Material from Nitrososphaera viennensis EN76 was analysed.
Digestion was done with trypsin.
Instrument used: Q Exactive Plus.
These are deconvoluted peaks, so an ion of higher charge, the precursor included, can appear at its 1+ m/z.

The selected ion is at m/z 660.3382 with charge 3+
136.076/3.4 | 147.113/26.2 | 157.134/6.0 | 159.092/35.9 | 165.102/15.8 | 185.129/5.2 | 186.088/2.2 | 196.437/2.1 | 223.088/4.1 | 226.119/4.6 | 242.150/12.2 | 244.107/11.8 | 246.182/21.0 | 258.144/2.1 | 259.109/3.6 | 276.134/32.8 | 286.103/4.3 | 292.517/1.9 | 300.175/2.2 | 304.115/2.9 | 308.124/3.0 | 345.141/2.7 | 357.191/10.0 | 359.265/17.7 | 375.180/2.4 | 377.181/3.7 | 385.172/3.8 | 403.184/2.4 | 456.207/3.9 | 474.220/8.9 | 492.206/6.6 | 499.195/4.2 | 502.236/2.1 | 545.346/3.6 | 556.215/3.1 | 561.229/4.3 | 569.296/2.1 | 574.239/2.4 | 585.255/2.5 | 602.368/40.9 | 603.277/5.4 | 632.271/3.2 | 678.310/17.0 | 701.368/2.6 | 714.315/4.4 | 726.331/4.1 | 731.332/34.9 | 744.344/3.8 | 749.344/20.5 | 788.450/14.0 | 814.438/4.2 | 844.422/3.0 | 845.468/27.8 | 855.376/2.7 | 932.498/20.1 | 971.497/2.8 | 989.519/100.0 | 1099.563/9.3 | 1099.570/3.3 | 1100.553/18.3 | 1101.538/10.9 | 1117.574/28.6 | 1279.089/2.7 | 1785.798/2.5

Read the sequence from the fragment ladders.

Precursor record: m/z 660.3382 | charge 3+ | neutral mass 1977.993 Da.

y ladder from the C-terminus, baseline water + proton = 19.018:
y1 147.113: +128.095 = K
y2 246.182: +99.069 = V
y3 359.265: +113.083 = L/I
y4 545.346: +186.081 = W
y5 602.368: +57.022 = G
y6 788.450: +186.082 = W
y7 845.468: +57.018 = G
y8 932.498: +87.030 = S
y9 989.519: +57.021 = G
y10 1117.574: +128.055 = Q
From the last y ion to the whole peptide (MH+): 861.43 = a stretch that the mass alone does not identify

Here is the b series, read from the N-terminus and starting from a proton (1.007):
b2 276.134: +275.127 = possibly F + Q, or K + M(+15.99)
b3 377.181: +101.047 = T
b4 492.206: +115.025 = D
b6 678.310: +186.104 = possibly S + V
b7 749.344: +71.034 = A

Across the two ladders, b 749.344 to the complement of y 1117.574: 113.09 = L/I

The steps fix <gap 275.127>TD<gap 186.104>ALQGSGWGWLVK, where a mass stands for residues that they leave open. L is written for L/I.

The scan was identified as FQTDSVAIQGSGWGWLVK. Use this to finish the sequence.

Gap 275.127 -> FQ (275.127)
Gap 186.104 -> SV (186.100)
The peptide's calculated mass is 1977.995 Da.

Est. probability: 99%
Annotated peaks:
147.11 → y1
157.13 → internal AI-CO
159.09 → Imm-W
185.13 → internal AI
186.09 → internal QG
242.15 → internal IQ
244.11 → internal GW
246.18 → y2
258.14 → internal SVA
259.11 → b2-NH3
276.13 → b2
286.10 → internal TDS-H2O
304.12 → internal TDS
345.14 → internal QTD
357.19 → internal GWL
359.27 → y3
377.18 → b3
403.18 → internal TDSV
492.21 → b4
545.35 → y4
561.23 → b5-H2O
602.37 → y5
678.31 → b6
731.33 → b7-H2O
749.34 → b7
788.45 → y6
844.42 → b8-H2O
845.47 → y7
932.50 → y8
971.50 → y9-H2O
989.52 → y9
1099.57 → y10-H2O
1100.55 → y10-NH3
1117.57 → y10